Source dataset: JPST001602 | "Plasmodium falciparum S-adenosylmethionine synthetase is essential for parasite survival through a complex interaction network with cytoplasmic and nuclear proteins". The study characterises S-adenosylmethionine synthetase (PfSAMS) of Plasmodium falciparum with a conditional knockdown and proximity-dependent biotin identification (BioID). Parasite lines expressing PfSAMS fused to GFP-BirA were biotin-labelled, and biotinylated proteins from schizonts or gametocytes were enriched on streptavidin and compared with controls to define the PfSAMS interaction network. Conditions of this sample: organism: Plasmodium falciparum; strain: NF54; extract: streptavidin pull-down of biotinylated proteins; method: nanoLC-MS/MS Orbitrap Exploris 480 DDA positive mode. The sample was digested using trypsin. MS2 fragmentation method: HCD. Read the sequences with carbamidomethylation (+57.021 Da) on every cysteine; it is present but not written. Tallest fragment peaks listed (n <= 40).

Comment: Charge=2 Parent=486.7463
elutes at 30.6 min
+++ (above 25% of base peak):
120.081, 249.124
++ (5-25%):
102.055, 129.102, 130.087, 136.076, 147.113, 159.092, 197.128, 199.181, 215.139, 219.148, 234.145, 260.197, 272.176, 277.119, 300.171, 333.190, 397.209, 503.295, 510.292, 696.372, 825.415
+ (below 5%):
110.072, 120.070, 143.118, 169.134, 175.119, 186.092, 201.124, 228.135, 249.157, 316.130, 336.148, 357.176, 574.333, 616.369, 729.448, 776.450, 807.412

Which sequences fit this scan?
FEWLYSK
Confidence in the match: 99%

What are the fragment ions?
120.081	imm(F)
249.124	a2
397.209	y3
129.102	y1-H2O
696.372	y5
234.145	y2
159.092	imm(W)
147.113	y1
136.076	imm(Y)
277.119	b2
510.292	y4
272.176	internal WL-CO
300.171	internal WL
825.415	y6
130.087	y1-NH3
102.055	imm(E)
316.130	internal EW

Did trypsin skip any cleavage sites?
No missed cleavages.

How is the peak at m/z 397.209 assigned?
The annotation at m/z 397.209 is y3, which stands for the last 3 residues (YSK), charge 1+.

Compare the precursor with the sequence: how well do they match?
Against the calculated m/z of 486.7449, the error is +2.9 ppm.